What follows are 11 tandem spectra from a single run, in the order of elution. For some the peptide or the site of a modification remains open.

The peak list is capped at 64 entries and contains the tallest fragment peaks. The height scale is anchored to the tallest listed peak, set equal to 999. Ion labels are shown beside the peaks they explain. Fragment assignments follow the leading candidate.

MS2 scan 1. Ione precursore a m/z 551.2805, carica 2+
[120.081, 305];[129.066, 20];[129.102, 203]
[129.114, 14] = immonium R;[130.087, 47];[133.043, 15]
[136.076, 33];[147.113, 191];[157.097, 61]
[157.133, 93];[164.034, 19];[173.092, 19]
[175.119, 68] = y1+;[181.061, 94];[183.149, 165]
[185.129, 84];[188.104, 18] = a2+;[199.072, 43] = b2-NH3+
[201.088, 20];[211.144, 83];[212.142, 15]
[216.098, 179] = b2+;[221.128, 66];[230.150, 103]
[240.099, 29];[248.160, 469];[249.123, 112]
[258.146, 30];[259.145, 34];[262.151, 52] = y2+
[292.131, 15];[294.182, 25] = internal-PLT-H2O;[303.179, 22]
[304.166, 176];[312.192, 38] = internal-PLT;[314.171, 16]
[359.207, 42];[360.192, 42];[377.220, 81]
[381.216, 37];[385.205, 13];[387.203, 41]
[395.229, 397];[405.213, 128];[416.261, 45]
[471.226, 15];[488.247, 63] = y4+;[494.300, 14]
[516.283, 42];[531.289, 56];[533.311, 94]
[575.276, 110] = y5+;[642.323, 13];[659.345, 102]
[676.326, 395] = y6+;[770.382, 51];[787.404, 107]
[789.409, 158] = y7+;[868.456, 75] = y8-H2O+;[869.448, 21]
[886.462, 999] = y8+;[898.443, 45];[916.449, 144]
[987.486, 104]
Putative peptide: SQPLTSPESR (confident, 99%)

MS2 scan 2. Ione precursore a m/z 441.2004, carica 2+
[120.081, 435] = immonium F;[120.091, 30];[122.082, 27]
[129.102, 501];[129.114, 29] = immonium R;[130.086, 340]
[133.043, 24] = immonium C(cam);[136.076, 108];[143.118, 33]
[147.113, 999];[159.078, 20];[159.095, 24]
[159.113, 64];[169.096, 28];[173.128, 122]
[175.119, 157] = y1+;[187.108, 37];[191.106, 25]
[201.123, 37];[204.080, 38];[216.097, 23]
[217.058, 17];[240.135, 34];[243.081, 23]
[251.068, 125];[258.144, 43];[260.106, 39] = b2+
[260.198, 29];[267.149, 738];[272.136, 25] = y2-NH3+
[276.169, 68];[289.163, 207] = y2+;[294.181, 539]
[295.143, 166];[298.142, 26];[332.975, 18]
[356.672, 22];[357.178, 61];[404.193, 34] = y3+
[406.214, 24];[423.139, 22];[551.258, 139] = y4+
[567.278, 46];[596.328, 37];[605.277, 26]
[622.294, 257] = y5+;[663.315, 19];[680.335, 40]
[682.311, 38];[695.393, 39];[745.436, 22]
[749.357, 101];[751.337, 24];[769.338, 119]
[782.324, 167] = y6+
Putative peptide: VC[+57.0215]AFDNR (confident, 99%)

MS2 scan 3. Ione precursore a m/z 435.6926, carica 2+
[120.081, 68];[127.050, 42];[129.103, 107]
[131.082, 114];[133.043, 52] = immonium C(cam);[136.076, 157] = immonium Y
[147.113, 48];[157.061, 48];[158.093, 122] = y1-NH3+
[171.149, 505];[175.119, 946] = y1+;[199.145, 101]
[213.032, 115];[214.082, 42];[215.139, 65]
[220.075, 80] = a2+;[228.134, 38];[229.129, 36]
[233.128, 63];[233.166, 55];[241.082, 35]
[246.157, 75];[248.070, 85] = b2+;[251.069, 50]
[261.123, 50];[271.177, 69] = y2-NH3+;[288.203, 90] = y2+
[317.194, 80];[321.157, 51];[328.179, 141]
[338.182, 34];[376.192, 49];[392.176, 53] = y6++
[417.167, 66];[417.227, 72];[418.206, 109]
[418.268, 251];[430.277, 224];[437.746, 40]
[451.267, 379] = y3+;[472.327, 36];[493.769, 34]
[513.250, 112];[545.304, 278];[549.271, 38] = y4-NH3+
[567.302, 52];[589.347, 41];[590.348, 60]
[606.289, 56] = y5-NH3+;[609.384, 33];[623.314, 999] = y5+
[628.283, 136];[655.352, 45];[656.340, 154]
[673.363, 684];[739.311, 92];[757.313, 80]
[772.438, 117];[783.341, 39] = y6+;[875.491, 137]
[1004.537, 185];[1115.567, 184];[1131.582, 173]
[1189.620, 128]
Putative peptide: SC[+57.0215]GDYLR (confident, 99%)
Probably mixed in: VVQDLAAR, charge 2, m/z 436.25; its peaks: b2+ at 199.15, y2+ at 246.16, y3+ at 317.19, y4+ at 430.28, y5+ at 545.30, y6+ at 673.36

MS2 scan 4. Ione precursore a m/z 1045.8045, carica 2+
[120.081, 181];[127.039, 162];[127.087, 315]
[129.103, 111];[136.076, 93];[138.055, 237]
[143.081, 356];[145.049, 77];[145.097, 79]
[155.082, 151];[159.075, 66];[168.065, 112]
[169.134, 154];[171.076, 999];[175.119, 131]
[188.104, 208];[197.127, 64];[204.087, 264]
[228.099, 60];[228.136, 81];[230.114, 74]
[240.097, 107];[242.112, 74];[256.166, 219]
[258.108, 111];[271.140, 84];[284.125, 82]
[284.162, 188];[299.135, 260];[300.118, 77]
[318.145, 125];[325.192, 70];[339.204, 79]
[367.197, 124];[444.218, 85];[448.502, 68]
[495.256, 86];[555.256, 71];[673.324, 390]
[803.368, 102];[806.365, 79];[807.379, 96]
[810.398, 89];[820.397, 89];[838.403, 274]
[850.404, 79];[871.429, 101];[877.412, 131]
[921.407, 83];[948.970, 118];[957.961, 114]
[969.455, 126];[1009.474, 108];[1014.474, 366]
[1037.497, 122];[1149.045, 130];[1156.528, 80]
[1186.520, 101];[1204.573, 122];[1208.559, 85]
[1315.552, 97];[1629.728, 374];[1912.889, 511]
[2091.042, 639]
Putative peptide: unknown

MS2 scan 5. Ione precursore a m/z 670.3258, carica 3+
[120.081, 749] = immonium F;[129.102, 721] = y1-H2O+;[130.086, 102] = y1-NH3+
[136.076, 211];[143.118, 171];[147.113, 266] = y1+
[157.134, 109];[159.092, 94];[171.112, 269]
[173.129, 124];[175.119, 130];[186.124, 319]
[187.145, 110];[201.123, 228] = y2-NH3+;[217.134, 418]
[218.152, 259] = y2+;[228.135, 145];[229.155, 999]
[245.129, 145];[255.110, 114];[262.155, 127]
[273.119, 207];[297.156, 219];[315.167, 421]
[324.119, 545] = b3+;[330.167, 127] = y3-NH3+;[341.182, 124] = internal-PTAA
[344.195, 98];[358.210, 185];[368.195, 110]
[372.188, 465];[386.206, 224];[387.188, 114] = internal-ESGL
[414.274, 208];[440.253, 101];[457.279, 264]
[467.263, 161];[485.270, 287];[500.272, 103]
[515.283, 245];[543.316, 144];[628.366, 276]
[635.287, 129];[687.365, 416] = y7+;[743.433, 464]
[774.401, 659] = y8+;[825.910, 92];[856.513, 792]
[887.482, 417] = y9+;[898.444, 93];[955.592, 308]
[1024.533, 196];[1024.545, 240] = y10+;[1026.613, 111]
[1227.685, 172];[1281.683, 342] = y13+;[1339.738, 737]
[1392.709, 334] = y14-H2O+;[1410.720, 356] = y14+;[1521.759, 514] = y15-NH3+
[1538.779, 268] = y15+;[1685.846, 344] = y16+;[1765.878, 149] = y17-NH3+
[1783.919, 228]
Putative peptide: [-17.0265]-QDPFQESGLHLSPTAAEAK (confident, 99%)
Probably mixed in: LGGSAVISLEGKPL, charge 2, m/z 670.89; its peaks: b2+ at 171.11, b3+ at 228.14, y2+ at 229.16, b4+ at 315.17, b5+ at 386.21, y4+ at 414.27, b6+ at 485.27, y5+ at 543.32, y7+ at 743.43, y8+ at 856.51, y10+ at 1026.61, y13+ at 1227.69

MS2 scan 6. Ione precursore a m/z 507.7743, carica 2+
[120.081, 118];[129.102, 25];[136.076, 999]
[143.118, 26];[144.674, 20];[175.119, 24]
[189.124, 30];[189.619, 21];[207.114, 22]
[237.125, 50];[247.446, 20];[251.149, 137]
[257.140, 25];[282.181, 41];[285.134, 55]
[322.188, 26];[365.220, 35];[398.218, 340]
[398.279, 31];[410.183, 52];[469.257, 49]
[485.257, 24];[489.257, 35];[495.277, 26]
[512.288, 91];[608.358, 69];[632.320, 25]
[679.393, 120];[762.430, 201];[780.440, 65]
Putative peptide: no peptide assigned

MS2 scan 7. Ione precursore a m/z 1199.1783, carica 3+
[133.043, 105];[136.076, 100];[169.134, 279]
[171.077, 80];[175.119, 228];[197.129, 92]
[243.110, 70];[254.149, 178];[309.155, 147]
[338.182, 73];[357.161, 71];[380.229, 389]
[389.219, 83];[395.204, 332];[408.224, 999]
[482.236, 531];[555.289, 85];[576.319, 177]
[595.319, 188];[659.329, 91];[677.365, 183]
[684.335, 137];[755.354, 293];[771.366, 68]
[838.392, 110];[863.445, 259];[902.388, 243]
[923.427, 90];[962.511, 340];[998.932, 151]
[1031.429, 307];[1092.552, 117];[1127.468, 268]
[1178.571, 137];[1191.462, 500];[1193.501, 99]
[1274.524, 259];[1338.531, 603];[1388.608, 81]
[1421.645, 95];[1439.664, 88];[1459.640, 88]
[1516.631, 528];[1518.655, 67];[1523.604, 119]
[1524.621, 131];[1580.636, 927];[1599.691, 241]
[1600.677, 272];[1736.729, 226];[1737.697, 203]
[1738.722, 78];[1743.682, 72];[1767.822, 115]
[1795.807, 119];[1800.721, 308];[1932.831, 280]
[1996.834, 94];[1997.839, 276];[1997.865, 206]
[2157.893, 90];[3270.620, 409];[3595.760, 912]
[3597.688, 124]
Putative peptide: not identified

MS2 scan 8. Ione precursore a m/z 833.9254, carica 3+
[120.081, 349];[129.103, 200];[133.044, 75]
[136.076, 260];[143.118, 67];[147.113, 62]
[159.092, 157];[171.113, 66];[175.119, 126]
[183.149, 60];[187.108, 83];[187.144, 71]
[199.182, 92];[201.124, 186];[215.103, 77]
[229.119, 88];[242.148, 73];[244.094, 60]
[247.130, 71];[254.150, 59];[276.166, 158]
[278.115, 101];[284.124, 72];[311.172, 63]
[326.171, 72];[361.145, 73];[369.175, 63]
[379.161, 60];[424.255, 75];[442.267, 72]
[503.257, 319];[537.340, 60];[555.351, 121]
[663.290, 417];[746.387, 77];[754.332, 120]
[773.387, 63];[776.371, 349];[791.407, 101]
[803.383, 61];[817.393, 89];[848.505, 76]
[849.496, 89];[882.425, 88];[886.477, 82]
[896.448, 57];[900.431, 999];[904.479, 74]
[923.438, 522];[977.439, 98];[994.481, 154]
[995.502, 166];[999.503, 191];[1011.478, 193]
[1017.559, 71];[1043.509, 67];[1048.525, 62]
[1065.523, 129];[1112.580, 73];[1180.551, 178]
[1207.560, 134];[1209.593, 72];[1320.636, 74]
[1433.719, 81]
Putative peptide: not identified
Some peaks fit a peptide that may have been co-isolated: EVGTPHGIILDSVDAAFIC[+57.0215]PGSSR, charge 3, m/z 833.42; its peaks: y1+ at 175.12, b2+ at 229.12, y5+ at 503.26, y6+ at 663.29, y7+ at 776.37, b8+ at 791.41, y8+ at 923.44, y9+ at 994.48, b14+ at 1433.72

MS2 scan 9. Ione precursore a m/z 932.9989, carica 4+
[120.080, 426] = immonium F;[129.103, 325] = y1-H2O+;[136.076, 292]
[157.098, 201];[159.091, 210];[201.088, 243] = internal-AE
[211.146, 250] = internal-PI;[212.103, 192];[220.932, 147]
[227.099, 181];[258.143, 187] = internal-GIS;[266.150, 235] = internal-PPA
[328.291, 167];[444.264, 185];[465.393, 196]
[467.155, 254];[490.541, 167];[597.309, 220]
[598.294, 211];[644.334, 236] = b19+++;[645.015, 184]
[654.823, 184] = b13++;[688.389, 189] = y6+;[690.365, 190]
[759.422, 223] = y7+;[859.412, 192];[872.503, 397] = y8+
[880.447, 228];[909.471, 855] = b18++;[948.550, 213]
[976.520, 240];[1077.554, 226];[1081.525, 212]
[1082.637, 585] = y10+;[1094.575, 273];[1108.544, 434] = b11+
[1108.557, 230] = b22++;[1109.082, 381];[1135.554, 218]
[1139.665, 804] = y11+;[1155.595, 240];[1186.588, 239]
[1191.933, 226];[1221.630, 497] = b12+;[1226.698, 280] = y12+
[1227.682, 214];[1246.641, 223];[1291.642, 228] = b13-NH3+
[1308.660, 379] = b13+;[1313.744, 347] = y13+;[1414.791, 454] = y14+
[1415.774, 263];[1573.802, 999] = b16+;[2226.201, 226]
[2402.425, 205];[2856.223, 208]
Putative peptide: EGHGNKDGISLISPPAPFLVDAVTSSGPILAEEAVLK (fairly confident, 90%)

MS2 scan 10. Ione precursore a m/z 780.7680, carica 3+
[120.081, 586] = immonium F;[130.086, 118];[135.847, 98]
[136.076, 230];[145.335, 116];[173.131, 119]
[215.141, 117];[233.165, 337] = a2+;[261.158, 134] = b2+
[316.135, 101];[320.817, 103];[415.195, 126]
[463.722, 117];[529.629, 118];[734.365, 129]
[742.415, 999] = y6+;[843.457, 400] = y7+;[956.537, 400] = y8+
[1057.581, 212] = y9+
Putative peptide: FIPSMVGPILEVTLTPEVELR (fairly confident, 90%)

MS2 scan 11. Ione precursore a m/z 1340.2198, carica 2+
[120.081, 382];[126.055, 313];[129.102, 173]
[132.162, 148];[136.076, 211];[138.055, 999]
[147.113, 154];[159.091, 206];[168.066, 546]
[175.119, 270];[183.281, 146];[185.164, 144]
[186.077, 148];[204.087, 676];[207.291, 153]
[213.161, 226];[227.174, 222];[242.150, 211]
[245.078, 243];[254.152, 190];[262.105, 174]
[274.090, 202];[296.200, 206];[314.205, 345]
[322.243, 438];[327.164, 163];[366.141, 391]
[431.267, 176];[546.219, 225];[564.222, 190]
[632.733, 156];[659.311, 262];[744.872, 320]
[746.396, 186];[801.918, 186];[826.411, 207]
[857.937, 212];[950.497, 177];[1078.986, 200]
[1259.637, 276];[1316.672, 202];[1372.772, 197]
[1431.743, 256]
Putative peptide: unassigned

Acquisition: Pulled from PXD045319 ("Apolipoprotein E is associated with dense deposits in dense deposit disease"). The origin of the sample is Homo sapiens. Proteins were subjected to digestion with trypsin.